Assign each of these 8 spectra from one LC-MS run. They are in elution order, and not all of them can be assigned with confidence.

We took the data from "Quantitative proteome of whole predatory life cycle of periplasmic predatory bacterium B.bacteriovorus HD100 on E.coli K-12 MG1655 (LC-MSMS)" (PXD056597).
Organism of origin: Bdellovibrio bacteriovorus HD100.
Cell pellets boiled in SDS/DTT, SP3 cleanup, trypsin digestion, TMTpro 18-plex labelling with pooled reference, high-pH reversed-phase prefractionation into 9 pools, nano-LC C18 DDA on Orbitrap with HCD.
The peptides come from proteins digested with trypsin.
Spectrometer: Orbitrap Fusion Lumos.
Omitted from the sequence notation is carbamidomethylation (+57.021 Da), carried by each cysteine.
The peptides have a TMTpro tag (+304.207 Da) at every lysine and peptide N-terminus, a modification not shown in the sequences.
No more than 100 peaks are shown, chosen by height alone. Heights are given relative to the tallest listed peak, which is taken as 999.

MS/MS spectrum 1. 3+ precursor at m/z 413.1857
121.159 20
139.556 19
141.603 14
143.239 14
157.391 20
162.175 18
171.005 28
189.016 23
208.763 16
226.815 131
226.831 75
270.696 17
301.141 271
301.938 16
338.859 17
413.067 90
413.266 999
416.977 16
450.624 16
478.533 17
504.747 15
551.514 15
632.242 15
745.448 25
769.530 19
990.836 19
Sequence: unassigned

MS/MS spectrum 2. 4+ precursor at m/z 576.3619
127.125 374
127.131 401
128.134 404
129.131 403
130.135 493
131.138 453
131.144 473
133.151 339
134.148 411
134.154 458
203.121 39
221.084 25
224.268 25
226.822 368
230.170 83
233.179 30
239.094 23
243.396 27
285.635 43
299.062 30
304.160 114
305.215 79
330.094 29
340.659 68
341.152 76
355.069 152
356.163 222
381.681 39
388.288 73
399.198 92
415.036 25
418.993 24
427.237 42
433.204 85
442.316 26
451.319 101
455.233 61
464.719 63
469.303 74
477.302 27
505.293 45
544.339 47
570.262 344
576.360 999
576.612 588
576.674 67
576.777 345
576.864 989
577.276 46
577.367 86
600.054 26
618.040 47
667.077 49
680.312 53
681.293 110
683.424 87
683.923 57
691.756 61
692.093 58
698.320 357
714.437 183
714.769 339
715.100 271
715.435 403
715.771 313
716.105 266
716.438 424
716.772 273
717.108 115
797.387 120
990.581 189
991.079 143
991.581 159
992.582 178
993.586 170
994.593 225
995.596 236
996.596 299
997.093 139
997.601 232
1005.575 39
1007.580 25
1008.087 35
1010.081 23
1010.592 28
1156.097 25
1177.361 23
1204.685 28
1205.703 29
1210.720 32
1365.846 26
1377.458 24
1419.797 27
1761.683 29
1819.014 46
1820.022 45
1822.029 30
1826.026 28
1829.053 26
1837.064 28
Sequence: AEKPQEQKK (very weak)
Interpreted peaks:
- 127.125: tag reporter
- 127.131: tag reporter
- 128.134: tag reporter
- 129.131: tag reporter
- 130.135: tag reporter
- 131.138: tag reporter
- 131.144: tag reporter
- 133.151: tag reporter
- 134.148: tag reporter
- 134.154: tag reporter
- 305.215: tag ion
- 442.316: y2 2+
- 451.319: y1
- 469.303: b3 2+
- 477.302: a2
- 505.293: b2
- 576.360: prec 4+
- 576.612: prec 4+ iso1
- 576.864: prec 4+ iso2
- 600.054: y7 3+
- 618.040: b8 3+
- 683.424: y6 2+
- 683.923: y6 2+ iso1
- 1365.846: y6
- 1419.797: b7

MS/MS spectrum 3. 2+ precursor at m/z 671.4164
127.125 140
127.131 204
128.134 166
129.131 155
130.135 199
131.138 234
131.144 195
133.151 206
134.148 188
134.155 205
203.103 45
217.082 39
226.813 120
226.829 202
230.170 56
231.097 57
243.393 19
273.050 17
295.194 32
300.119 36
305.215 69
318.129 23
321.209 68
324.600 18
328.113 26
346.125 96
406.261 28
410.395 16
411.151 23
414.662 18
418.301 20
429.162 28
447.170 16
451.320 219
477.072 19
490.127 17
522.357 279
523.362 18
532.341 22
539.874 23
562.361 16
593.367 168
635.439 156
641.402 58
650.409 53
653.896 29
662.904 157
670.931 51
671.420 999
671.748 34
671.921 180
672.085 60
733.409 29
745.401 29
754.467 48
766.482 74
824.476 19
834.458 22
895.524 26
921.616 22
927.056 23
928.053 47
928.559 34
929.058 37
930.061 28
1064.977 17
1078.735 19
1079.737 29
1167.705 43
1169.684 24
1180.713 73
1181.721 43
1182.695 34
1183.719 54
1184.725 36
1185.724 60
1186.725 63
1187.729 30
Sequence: no reliable match

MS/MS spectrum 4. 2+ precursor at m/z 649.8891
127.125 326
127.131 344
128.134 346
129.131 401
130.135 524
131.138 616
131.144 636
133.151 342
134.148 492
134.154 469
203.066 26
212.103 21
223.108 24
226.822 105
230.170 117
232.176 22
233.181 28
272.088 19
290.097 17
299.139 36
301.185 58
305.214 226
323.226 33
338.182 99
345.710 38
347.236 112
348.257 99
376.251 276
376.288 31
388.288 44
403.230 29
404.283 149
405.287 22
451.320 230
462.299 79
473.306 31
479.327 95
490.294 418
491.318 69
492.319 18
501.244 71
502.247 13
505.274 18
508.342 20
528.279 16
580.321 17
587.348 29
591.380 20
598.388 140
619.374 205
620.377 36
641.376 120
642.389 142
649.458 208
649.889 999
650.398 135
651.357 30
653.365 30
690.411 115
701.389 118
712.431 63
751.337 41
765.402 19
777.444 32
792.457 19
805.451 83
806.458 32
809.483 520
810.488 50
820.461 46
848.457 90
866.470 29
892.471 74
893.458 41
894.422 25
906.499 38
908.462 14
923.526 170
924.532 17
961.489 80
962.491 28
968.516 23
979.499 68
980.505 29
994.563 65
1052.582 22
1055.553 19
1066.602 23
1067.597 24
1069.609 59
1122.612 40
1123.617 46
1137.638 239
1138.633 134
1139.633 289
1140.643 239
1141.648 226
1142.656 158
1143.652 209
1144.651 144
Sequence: unassigned

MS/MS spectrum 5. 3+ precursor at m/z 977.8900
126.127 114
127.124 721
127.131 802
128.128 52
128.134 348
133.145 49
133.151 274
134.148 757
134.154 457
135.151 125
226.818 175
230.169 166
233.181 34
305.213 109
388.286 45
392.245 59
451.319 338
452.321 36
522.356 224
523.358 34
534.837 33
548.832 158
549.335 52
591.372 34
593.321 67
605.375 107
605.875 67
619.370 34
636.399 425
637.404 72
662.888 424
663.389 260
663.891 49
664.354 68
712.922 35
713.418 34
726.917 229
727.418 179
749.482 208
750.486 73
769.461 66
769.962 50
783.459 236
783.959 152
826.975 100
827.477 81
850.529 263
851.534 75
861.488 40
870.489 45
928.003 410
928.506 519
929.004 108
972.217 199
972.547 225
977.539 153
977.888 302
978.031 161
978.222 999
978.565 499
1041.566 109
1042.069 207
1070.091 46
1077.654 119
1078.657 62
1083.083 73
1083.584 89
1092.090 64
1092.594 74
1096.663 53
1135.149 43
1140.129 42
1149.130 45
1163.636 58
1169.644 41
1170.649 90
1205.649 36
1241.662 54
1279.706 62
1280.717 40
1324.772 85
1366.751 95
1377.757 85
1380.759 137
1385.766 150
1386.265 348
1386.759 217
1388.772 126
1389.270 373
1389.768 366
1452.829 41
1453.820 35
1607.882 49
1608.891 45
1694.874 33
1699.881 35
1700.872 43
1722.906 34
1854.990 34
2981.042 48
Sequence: no reliable match

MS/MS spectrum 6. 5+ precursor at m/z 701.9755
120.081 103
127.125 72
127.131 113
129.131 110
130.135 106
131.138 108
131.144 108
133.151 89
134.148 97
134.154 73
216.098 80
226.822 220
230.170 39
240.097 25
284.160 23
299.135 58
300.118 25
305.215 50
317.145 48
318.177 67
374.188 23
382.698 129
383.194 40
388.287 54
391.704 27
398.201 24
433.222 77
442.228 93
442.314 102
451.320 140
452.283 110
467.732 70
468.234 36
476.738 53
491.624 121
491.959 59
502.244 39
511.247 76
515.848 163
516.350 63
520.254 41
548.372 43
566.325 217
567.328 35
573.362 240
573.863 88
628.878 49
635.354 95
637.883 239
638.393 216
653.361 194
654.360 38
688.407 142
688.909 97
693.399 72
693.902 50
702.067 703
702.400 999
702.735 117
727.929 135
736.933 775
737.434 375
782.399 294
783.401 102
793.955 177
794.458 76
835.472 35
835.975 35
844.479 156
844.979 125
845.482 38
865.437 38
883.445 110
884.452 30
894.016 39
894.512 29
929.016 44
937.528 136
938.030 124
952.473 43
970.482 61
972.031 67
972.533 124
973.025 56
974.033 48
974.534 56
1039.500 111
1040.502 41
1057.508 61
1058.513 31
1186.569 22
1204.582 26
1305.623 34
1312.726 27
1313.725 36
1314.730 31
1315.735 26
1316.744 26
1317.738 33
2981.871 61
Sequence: unidentified

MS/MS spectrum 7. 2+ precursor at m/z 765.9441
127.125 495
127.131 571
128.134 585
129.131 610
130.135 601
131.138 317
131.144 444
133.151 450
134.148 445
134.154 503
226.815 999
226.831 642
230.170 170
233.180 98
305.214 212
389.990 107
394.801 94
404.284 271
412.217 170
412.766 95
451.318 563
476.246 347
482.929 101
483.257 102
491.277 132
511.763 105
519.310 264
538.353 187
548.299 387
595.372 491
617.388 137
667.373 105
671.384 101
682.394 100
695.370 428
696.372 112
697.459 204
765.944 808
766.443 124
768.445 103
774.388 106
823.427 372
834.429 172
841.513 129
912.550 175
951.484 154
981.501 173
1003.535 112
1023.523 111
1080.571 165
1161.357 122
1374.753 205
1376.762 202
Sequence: VDWEFVK (weak)
Interpreted peaks:
- 127.125: tag reporter
- 127.131: tag reporter
- 128.134: tag reporter
- 129.131: tag reporter
- 130.135: tag reporter
- 131.138: tag reporter
- 131.144: tag reporter
- 133.151: tag reporter
- 134.148: tag reporter
- 134.154: tag reporter
- 305.214: tag ion
- 404.284: b1
- 451.318: y1
- 519.310: b2
- 697.459: y3
- 765.944: prec 2+
- 766.443: prec 2+ iso1
- 834.429: b4
- 981.501: b5
- 1080.571: b6

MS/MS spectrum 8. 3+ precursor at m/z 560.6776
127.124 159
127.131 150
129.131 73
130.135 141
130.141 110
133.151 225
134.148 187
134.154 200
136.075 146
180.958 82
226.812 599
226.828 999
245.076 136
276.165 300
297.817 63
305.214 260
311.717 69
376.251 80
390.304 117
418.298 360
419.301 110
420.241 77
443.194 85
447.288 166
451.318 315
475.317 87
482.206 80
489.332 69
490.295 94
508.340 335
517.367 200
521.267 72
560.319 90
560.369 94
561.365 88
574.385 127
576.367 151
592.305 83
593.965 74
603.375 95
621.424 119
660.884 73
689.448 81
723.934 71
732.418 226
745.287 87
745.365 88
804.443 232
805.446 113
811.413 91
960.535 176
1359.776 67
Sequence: none found